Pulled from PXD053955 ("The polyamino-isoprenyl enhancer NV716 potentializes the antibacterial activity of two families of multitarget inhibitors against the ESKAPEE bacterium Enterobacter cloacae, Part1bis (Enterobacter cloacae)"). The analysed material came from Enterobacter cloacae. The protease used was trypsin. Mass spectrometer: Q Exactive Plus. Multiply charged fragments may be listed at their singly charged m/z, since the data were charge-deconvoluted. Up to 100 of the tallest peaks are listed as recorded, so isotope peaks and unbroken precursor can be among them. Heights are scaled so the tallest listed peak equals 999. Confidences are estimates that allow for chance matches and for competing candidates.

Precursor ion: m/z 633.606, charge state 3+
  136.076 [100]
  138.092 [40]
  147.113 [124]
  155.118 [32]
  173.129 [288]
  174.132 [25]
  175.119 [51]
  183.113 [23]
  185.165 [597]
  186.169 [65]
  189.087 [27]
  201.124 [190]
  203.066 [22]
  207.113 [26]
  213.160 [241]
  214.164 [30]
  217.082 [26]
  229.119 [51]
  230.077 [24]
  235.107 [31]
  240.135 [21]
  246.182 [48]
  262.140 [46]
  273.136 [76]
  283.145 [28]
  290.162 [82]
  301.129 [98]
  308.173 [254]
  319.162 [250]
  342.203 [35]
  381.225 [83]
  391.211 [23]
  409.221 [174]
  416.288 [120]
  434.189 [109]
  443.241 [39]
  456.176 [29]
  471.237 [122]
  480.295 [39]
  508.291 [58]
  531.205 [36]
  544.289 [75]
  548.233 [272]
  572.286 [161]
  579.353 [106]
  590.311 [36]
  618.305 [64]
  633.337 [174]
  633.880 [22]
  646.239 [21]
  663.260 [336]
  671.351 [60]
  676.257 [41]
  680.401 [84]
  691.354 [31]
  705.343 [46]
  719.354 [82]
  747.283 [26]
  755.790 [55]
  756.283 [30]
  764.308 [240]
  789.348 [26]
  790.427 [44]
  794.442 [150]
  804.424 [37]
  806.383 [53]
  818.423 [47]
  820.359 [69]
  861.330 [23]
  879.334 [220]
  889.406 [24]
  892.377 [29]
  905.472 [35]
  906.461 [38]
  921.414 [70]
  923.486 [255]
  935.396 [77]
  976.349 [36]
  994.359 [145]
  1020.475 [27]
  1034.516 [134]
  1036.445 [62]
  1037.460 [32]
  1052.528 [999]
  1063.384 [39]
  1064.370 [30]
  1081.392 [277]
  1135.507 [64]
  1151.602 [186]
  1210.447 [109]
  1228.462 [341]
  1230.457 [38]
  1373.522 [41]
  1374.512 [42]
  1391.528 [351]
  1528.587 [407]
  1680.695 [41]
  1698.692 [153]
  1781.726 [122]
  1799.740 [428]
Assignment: VTGLHYFSDDTDNDGDK (99%)
Mods: none
Calculated mass: 1897.7966 Da
Intensity explained: 56%
Cleavages seen: 15 of 16
Precursor neutral mass: 1897.796 Da
Order not shown by the fragments: G3-L4
Fragment ions:
- 1799.74: y16
- 1528.59: y13
- 1391.53: y12
- 1228.46: y11
- 663.26: y6
- 173.13: a2
- 1081.39: y10
- 548.23: y5
- 308.17: internal GLH
- 319.16: y3
- 764.31: y7
- 879.33: y8
- 201.12: b2
- 409.22: internal TGLH
- 1698.69: y15
- 994.36: y9
- 147.11: y1
- 471.24: internal GLHY
- 1781.73: y16-H2O
- 434.19: y4
- 1210.45: y11-H2O
- 136.08: imm. Y
- 301.13: internal HY
- 273.14: internal HY-CO
- 1135.51: b10
- 671.35: b6
- 508.29: b5
- 755.79: y13-H2O 2+
- 818.42: b7
- 262.14: y2
- 790.43: a7
- 1374.51: y12-NH3
- 1373.52: y12-H2O
- 1680.70: y15-H2O
- 1063.38: y10-H2O
- 480.30: a5
- 976.35: y9-H2O
- 531.21: y5-NH3
- 235.11: internal FS
- 1064.37: y10-NH3
- 756.28: y13-H2O 2+ M+1
- 189.09: internal DT-CO
- 1020.48: b9
- 747.28: y7-NH3
- 207.11: internal FS-CO
- 217.08: internal DT
- 174.13: a2 M+1
- 230.08: internal DN
- 861.33: y8-H2O
- 183.11: b2-H2O
- 203.07: internal SD
- 240.14: b3-H2O
- 646.24: y6-NH3